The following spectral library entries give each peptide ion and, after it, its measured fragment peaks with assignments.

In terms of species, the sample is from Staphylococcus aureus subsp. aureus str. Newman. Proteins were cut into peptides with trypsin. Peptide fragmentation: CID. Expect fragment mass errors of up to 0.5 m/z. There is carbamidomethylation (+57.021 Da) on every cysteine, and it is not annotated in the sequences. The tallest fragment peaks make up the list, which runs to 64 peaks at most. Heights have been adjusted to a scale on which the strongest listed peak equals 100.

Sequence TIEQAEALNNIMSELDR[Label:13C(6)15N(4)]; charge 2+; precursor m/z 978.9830
- 1101.60 100 "y9"
- 760.43 82 "y6"
- 1214.77 69 "y10"
- 1285.82 67 "y11"
- 629.36 63 "y5"
- 1414.82 42 "y12"
- 1197.72 41 "b11"
- 838.52 31 "b8-H2O"
- 856.44 26 "b8 or y7-NH3"
- 725.50 26 "b7-H2O"
- 1084.66 25 "b10"
- 1328.74 21 "b12"
- 873.57 21 "y7"
- 743.46 20 "b7"
- 872.13 17 "y15++"
- 413.32 16 "y3"
- 807.62 15 "y14++"
- 987.61 15 "y8"
- 952.62 14 "b9-H2O"
- 1485.89 13 "y13"
- 798.64 12 "y14-H2O++"
- 960.86 12
- 961.70 12
- 672.46 11 "b6"
- 542.45 10 "y4"
- 1179.65 10 "b11-H2O"
- 628.27 9
- 1311.70 8 "b12-NH3"
- 654.37 8 "b6-H2O"
- 1449.97 7
- 1102.61 7 "y9 isotope"
- 1415.83 7 "b13"
- 854.43 6
- 1189.69 6
- 957.57 6
- 1544.90 6 "b14"
- 1197.07 6
- 543.39 6 "b5"
- 1066.94 5
- 1772.97 5 "b16"
- 789.68 5
- 1180.60 5 "b11-H2O isotope"
- 726.71 5
- 707.39 5
- 1414.02 5
- 1526.69 5 "b14-H2O"
- 599.40 5
- 1527.86 5
- 1640.87 5 "b15-NH3"
- 837.59 4
- 524.37 4 "y4-H2O"
- 821.52 4
- 1067.57 4 "b10-NH3"
- 440.34 4
- 1100.60 4
- 986.67 4
- 1213.82 4
- 874.91 4
- 1085.59 4 "b10 isotope"
- 839.47 4
- 1310.72 4 "b12-H2O"
- 311.23 4
- 917.53 4
- 1398.77 4 "b13-NH3"
Confidence: 0.99

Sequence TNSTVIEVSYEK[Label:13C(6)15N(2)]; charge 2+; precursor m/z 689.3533
- 671.38 100
- 870.52 96
- 875.59 96 "y7"
- 680.18 83 "parent-H2O++"
- 999.51 46
- 871.51 39
- 762.44 37 "y6"
- 672.42 37
- 1162.73 33 "y10"
- 662.50 30
- 974.72 29 "y8"
- 534.27 28 "y4"
- 556.89 26
- 507.33 24
- 645.48 23
- 1112.63 22
- 435.86 21
- 300.11 19
- 485.28 19 "b5-H2O"
- 265.12 18
- 1000.55 17
- 1075.72 17 "y9"
- 633.36 16 "y5"
- 655.49 15
- 378.21 14
- 951.51 12
- 1144.67 12 "y10-H2O"
- 301.14 11
- 237.06 11
- 598.64 11
- 844.55 11 "b8"
- 1113.67 10
- 447.30 10 "y3"
- 467.11 9
- 373.16 9
- 517.37 9 "y4-NH3"
- 654.34 9
- 681.02 9
- 863.21 9
- 572.95 9 "y10-H2O++"
- 372.20 8
- 468.32 8
- 826.42 8 "b8-H2O"
- 677.37 8
- 558.57 8
- 216.13 8 "b2"
- 874.52 8
- 661.26 7
- 644.62 7
- 727.57 7 "b7-H2O"
- 827.42 7
- 1135.63 7
- 542.50 7
- 658.47 6
- 632.15 6
- 550.63 6
- 538.87 6
- 616.43 6
- 580.38 6
- 864.42 6
- 503.03 6
- 912.42 6
- 667.58 6
- 653.17 6
Confidence: 0.99

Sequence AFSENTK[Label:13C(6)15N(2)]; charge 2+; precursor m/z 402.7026
- 393.75 100 "parent-H2O++"
- 586.33 51 "y5"
- 676.43 20
- 513.33 16
- 191.11 14 "a2"
- 219.06 11 "b2"
- 581.42 5
- 129.06 4
- 385.33 3
- 120.08 3 "imm(F)"
- 367.24 3 "y6++"
- 379.75 3
- 384.50 3
- 568.30 3 "y5-H2O"
- 394.74 2
- 677.39 2
- 247.14 2
- 383.26 2
- 523.37 2
- 275.12 2
- 499.31 2
- 387.32 2
- 292.21 2
- 686.44 2
- 587.28 1 "y5 isotope"
- 137.07 1
- 585.43 1
- 370.37 1
- 468.29 1
- 514.31 1
- 306.14 1
- 733.30 1
- 274.22 1
- 175.13 1
- 390.92 1
- 358.25 1
- 388.28 1
Confidence: 0.98

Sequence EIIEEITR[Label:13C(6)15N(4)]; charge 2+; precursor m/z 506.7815
- 657.40 100 "y5"
- 766.45 80
- 528.29 55 "y4"
- 385.62 54 "y6++"
- 497.65 54 "parent-H2O++"
- 667.07 51
- 770.47 50 "y6"
- 488.40 49
- 286.13 36 "y2"
- 399.27 32 "y3"
- 781.48 29
- 596.18 26
- 338.21 24 "b3-H2O"
- 709.49 24
- 467.25 24 "b4-H2O"
- 219.16 20
- 243.09 19 "b2"
- 247.07 18
- 439.02 15
- 810.37 15 "b7-H2O"
- 383.65 12
- 668.20 12
- 538.35 12
- 310.16 11
- 566.82 11
- 461.31 11
- 782.59 10
- 215.09 10 "a2"
- 185.06 9 "y1"
- 264.17 9
- 765.43 9
- 376.58 8
- 489.24 8
- 656.33 8
- 708.83 8
- 616.93 7
- 475.14 7
- 639.39 7 "y5-H2O"
- 372.15 7
- 393.24 7
- 522.21 7
- 231.12 7
- 484.68 6
- 259.08 6
- 653.19 6
- 527.17 5
- 375.20 5
- 346.21 5
- 649.40 5
- 478.28 5
- 752.58 4
- 377.22 4
- 340.22 4
- 524.30 4
- 769.48 4
- 742.55 4
- 356.32 4 "b3"
- 423.27 4
- 567.58 4
- 491.13 4
- 623.57 4
- 360.15 4
- 278.11 4
- 748.42 4
Confidence: 0.99

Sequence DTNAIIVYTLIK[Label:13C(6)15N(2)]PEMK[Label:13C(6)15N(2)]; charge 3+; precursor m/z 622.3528
- 825.20 100 "y14++"
- 732.57 89 "y12++"
- 676.05 78 "y11++"
- 767.69 77 "y13++"
- 824.23 24
- 867.47 21
- 610.58 18 "y10-H2O++"
- 529.59 17
- 768.53 16
- 613.37 14
- 868.17 14
- 402.16 11 "b4"
- 549.79 9
- 557.52 9
- 881.30 9
- 604.41 8
- 816.65 7
- 692.26 6
- 314.24 6
- 601.43 6
- 708.45 6
- 515.36 5 "b5"
- 793.82 5
- 569.93 5 "y9++"
- 605.47 5
- 687.65 5
- 794.50 5
- 584.20 5
- 512.06 5
- 872.32 5
- 922.71 4
- 730.67 4
- 921.94 4
- 606.44 4
- 871.49 4
- 594.43 4
- 286.16 4 "y2"
- 814.56 4
- 331.06 4 "b3"
- 602.17 3
- 815.70 3
- 452.25 3
- 677.13 3
- 783.71 3
- 858.82 3
- 736.86 3
- 827.15 3
- 900.52 3
- 217.10 3 "b2"
- 550.60 3
- 544.33 3
- 952.64 3
- 753.71 3
- 734.73 3
- 488.41 3
- 500.67 3
- 728.76 3
- 384.17 3 "b4-H2O"
- 758.88 3
- 498.25 3
- 578.47 2
- 313.09 2 "b3-H2O"
- 470.28 2
- 754.56 2
Confidence: 0.99

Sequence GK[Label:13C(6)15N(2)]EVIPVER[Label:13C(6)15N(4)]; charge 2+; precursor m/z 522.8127
- 510.37 100 "y4"
- 851.61 86 "y7"
- 623.50 58 "y5"
- 722.56 57 "y6"
- 513.68 50 "parent-H2O++"
- 535.41 29 "b5"
- 505.33 25
- 422.32 25 "b4"
- 504.33 22
- 194.13 16 "b2"
- 468.36 13
- 323.24 13 "b3"
- 507.47 12
- 305.16 10 "b3-H2O"
- 262.17 10
- 509.42 10
- 494.44 9 "y8++"
- 536.42 9 "b5 isotope"
- 500.24 8
- 514.34 8
- 796.42 8
- 511.21 7 "y4 isotope"
- 506.46 7
- 449.43 7
- 491.03 7
- 378.30 7
- 478.42 6
- 860.66 6 "b8"
- 492.17 6
- 852.67 6 "y7 isotope"
- 622.65 6
- 496.34 6
- 850.74 6
- 495.51 6
- 486.24 5
- 534.41 5
- 721.58 5
- 667.36 5
- 244.21 5
- 502.90 4
- 500.93 4
- 249.14 4
- 404.42 4
- 185.20 3 "y1"
- 717.67 3
- 833.60 3 "y7-H2O"
- 254.25 3
- 394.34 3 "a4"
- 393.28 3
- 723.69 3 "y6 isotope"
- 413.43 3 "y3"
- 482.39 3
- 487.45 3
- 485.19 3
- 469.49 3
- 288.14 3
- 436.51 3
- 624.56 3 "y5 isotope"
- 481.55 3
- 578.30 3
- 307.20 2
- 490.16 2
- 610.18 2
- 167.15 2 "y1-H2O"
Confidence: 0.99